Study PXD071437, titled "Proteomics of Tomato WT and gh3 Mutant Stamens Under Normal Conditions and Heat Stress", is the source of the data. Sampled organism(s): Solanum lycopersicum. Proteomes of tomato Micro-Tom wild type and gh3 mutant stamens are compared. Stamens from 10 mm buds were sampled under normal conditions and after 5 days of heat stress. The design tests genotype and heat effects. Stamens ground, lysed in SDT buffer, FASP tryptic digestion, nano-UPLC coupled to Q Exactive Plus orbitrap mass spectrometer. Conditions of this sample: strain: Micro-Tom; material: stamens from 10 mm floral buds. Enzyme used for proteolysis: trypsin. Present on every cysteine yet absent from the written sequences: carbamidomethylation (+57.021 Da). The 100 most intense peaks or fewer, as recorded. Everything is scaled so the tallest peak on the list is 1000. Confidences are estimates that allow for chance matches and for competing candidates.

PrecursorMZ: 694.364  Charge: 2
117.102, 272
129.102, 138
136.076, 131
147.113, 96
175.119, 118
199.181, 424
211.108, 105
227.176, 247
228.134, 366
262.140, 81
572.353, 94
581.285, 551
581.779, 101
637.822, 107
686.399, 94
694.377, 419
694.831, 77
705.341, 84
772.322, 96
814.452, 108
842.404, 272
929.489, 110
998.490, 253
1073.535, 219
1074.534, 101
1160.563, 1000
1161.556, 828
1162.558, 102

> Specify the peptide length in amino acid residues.
12 residues long.

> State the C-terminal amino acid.
Lysine (K)

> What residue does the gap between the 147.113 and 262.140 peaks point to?
The residue mass of aspartate (D) is 115.027, which matches the gap of 115.027.

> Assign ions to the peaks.
y1+ +K	147.113
y2+ +D	262.140
y6+	705.341
y7+ +H	842.404
y10++ +YGV	581.285
y11++ +I	637.822
b2+ +II	227.176
b9+	998.490
y1-H2O+	129.102
a2+	199.181
Imm-Y	136.076

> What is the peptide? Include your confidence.
IIYGVHDEAKDK
Certainty: 99%

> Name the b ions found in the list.
b2 and b9.

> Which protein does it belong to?
Proteasome subunit alpha type (LOC101256141, A0A3Q7IJ63), residues 196 to 207 (not unique: other genes encoding it, 1).

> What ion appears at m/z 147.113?
The annotation at m/z 147.113 is y1+, which stands for the last residue (K), charge 1+.

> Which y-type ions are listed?
y1, y2, y6, y7, y10 and y11.